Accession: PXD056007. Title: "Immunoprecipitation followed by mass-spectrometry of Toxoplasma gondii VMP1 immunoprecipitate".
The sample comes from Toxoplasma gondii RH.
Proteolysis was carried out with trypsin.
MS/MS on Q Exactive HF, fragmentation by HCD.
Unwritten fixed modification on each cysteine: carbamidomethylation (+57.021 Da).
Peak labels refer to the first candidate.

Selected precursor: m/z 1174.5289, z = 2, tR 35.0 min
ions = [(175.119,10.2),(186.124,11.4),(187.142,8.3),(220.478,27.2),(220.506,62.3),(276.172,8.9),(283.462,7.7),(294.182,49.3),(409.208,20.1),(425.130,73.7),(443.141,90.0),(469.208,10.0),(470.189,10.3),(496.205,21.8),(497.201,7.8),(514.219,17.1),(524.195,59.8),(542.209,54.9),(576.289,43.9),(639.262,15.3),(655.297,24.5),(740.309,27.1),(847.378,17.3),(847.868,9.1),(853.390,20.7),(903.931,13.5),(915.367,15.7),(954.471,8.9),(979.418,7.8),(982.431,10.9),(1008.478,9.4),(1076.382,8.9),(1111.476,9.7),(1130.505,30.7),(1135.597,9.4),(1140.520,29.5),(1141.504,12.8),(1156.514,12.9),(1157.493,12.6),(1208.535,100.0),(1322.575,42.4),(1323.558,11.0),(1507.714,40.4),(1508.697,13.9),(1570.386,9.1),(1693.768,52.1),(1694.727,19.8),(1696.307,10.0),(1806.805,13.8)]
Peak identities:
294.182  y2
409.208  y3
639.262  y5
740.309  y6
853.390  y7
982.431  y8
1111.476  y9
1208.535  y10
1322.575  y11
1507.714  y13
1693.768  y15
847.378  y15^2+
903.931  y16^2+
443.141  b4
542.209  b5
655.297  b6
1140.520  b11
276.172  y2-H2O
425.130  b4-H2O
524.195  b5-H2O
1008.478  b10-H2O
186.124  internal-GK
470.189  internal-NPEE
Best match: (-17.03)-QDDTVIGEGKNPEELTDDDFK, probability 99%
Mods: cyclisation to pyroglutamate on the N-terminus; Elemental formula: C99H150N24O42; Monoisotopic mass: 2347.0339 Da; Precursor error: +4.0 ppm; Share of listed intensity explained: 65%; Bond coverage: 13 of 20; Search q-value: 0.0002; Source protein: Uncharacterized protein (BN1205_013070, B9PYE0); Protein positions: 195-215; Taxon: Toxoplasma gondii; Order not fixed by the main ion series: Q1-T4, G7-E8, G9-K10, F20-K21